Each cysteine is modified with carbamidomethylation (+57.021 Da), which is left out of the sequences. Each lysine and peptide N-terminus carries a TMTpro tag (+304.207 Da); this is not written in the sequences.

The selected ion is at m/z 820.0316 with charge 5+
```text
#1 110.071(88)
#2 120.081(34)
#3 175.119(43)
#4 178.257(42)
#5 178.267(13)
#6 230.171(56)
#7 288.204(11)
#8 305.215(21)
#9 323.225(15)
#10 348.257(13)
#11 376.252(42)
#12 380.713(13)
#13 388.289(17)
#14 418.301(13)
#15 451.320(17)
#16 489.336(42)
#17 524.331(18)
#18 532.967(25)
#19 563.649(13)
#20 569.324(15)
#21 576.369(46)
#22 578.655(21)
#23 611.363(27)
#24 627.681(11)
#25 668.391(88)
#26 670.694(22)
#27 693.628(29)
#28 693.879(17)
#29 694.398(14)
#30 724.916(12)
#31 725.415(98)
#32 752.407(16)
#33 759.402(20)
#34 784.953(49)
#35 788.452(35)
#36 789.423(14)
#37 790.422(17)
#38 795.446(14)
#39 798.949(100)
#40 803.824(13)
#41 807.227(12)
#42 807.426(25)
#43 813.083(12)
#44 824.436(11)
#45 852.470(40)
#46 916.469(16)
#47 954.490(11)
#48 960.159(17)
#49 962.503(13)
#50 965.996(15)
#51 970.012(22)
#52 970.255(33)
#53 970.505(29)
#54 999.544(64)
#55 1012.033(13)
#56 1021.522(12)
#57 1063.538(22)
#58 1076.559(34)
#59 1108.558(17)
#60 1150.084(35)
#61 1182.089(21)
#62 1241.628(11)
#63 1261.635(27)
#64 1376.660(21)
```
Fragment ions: {"110.071": "H immonium", "120.081": "F immonium", "175.119": "y(1)+", "288.204": "y(2)+", "305.215": "cleaved tag", "348.257": "a(1)+", "376.252": "b(1)+", "489.336": "b(2)+", "524.331": "y(4)+", "576.369": "b(3)+", "578.655": "b(10)+++", "611.363": "y(5)+", "627.681": "b(11)+++", "668.391": "b(7)++", "670.694": "b(12)+++", "694.398": "y(6)-CH4SO+", "725.415": "b(8)++", "788.452": "b(5)+", "795.446": "y(7)-CH4SO+", "798.949": "b(9)++", "807.227": "precursor-CH4SO^5", "807.426": "precursor-CH4SO^5 isotope", "852.470": "y(8)-CH4SO+", "916.469": "y(8)+", "999.544": "y(9)-CH4SO+", "1063.538": "y(9)+", "1076.559": "y(16)-CH4SO++", "1108.558": "y(16)++", "1150.084": "y(17)-CH4SO++", "1182.089": "y(17)++", "1261.635": "y(11)-CH4SO+", "1376.660": "y(12)-CH4SO+"}
Proposed peptides: {"AISPDKDNFHFEVKDDFDFGTM[Oxidation]SHVIR": 0.99}
Mods: oxidation on M22
Calculated mass: 4095.0982 Da
Bonds covered: 16 of 26

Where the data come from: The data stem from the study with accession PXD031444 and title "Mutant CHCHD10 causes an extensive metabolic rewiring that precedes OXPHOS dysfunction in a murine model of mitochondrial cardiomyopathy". The origin of the sample is Mus musculus. Sample details: material: heart. Enzyme used for proteolysis: trypsin. Acquisition: HCD on Orbitrap Fusion Lumos.